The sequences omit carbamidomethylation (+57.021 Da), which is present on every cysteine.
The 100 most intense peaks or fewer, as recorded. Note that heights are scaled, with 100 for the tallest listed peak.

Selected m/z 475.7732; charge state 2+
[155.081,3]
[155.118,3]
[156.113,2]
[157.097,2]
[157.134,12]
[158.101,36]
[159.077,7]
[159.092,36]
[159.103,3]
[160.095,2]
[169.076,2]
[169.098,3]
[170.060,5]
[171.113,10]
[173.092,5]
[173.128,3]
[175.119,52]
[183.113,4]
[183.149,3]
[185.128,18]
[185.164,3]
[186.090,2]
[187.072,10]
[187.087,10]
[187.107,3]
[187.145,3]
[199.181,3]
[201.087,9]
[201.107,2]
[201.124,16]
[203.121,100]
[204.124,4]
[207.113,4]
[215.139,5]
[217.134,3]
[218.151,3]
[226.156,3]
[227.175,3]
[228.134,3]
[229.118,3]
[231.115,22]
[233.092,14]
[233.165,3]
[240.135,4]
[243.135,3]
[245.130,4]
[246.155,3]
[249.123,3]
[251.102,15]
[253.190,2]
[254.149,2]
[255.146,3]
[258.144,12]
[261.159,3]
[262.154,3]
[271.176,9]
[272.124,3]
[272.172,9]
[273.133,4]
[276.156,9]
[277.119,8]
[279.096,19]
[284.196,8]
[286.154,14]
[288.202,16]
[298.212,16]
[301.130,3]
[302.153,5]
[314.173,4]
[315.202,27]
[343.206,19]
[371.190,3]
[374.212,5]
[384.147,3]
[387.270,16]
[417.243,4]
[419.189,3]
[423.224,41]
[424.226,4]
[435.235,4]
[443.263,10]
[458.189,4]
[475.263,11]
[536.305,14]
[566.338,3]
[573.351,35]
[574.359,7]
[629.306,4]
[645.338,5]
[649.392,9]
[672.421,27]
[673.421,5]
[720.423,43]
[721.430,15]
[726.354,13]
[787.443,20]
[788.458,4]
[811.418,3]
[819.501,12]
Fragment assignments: a2 at 203.121, a2 isotope at 204.124, b2 at 231.115, y2-H2O at 258.144, y2 at 276.156, VAL internal at 284.196, ALI internal at 298.212, b3 at 302.153, y3 at 423.224, y3 isotope at 424.226, y4 at 536.305, y5 at 649.392, y6 at 720.423, y6 isotope at 721.430, y7 at 819.501
Call: MVALIFEK (99%)
Formula: C45H75N9O11S
Calculated monoisotopic mass: 949.5307 Da
Bonds covered: 6 of 7
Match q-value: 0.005
From protein: Ornithine carbamoyltransferase (argF, Q5LUT9)
Species: Ruegeria pomeroyi
Residues the ladder does not order: E7-K8

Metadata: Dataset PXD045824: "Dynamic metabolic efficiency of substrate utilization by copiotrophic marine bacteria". Species in the dataset: Alteromonas macleodii and Ruegeria pomeroyi DSS-3. Protein extracts, tryptic digest; trap and C18 Reprosil-Gold nanoLC column, 190 min formic acid/acetonitrile gradient; Orbitrap Fusion, orbitrap MS1 at 240000 resolution, data-dependent ion-trap MS/MS, label-free. Sample details: strain: DSS-3; material: cells; medium: acetate. Protein digestion was performed with trypsin. Note that the instrument was Orbitrap Fusion.